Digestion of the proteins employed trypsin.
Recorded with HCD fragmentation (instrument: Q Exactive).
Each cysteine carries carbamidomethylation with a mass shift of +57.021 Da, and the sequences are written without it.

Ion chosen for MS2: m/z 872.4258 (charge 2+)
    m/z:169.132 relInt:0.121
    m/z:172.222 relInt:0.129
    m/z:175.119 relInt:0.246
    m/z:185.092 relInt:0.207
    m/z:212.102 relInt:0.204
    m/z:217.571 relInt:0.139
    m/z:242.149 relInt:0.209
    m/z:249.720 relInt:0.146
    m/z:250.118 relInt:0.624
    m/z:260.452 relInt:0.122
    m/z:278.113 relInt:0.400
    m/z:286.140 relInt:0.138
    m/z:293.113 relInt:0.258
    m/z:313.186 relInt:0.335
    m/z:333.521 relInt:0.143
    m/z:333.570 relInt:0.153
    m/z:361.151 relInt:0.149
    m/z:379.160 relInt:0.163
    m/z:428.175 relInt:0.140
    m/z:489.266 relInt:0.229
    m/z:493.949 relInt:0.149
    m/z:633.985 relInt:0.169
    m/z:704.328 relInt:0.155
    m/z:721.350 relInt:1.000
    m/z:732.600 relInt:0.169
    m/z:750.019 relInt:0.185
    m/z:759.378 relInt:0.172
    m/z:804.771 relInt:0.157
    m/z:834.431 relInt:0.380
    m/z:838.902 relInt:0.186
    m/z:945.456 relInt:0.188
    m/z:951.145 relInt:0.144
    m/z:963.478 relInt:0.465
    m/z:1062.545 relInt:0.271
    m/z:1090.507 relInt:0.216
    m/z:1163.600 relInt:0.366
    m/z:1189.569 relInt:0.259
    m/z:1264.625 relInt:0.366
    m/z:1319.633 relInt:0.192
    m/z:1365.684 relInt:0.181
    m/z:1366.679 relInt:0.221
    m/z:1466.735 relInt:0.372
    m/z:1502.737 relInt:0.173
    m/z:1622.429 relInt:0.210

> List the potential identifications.
- NYTTTTVELPSNEFK - 0.99

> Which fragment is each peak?
185.092 internal-PS; 250.118 a2+; 278.113 b2+; 361.151 b3-H2O+; 379.160 b3+; 428.175 internal-PSNE; 704.328 y6-NH3+; 721.350 y6+; 834.431 y7+; 945.456 y8-H2O+; 963.478 y8+; 1062.545 y9+; 1163.600 y10+; 1189.569 b11-H2O+; 1365.684 y12+; 1366.679 y12+ isotope; 1466.735 y13+

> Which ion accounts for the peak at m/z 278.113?
m/z 278.113 represents b2+, namely the first 2 residues (NY), charge 1+.

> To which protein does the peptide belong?
Ribonuclease Y (rny, O67622), residues 246 to 260.